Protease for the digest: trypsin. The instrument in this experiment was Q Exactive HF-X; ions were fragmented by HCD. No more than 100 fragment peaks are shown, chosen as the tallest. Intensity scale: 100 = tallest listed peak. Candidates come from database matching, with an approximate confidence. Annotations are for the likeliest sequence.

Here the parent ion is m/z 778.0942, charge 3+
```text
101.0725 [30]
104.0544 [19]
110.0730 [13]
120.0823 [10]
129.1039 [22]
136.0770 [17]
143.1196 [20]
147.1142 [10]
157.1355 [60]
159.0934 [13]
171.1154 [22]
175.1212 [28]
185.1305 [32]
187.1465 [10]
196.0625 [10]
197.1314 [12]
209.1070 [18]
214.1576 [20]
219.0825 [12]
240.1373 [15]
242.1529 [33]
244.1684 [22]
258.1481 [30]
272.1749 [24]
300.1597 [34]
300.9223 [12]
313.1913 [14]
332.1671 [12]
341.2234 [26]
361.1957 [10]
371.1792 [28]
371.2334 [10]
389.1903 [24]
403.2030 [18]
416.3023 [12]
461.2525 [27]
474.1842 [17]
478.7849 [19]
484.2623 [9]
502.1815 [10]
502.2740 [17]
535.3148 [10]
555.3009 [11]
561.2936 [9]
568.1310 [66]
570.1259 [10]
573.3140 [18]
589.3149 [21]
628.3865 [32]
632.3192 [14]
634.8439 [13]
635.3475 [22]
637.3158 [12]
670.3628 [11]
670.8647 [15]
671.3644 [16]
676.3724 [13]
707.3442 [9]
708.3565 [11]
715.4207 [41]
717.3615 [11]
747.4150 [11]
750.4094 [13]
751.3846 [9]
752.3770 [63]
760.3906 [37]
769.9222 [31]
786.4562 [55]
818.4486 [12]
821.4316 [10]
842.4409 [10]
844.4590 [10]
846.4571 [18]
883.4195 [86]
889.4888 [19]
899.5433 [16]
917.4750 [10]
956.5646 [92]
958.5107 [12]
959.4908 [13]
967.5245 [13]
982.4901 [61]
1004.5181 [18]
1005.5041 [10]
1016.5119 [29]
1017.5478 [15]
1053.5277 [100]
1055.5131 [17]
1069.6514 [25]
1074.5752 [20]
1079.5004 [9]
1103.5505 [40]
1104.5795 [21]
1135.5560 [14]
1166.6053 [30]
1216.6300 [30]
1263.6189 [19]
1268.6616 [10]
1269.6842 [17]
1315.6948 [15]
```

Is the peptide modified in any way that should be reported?
No modifications to list.

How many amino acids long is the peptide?
21 residues.

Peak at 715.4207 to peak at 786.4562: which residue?
The residue mass of alanine (A) is 71.0371, which matches the gap of 71.0355.

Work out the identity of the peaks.
175.1212 [y1]; 416.3023 [y3]; 628.3865 [y5]; 715.4207 [y6]; 786.4562 [y7]; 899.5433 [y8]; 956.5646 [y9]; 478.7849 [y9++]; 1069.6514 [y10]; 846.4571 [y15++]; 967.5245 [y17++]; 1074.5752 [y19++]; 185.1305 [b2]; 300.1597 [b3]; 917.4750 [b8]; 1004.5181 [b9]; 1135.5560 [b10]; 1263.6189 [b11]; 632.3192 [b11++]; 717.3615 [b13++]; 958.5107 [y17-H2O++]; 708.3565 [b13-H2O++]; 157.1355 [a2]; 889.4888 [a8]; 242.1529 [int(GLA)]; 101.0725 [Q immonium]; 104.0544 [M immonium]; 120.0823 [F immonium]

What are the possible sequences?
AIDVNKFESMQIGLASPDKIR
P(correct): 99%
Lower-ranked matches: n/a

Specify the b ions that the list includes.
b2, b3, b8, b9, b10, b11 and b13.

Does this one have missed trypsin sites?
missed=2; after K6 and K19.

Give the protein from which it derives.
DNA-directed RNA polymerase subunit beta' (rpoC, A0AB35G0Q7, Leuconostoc gelidum), residues 2 to 22; number of other genes with the same peptide: 1.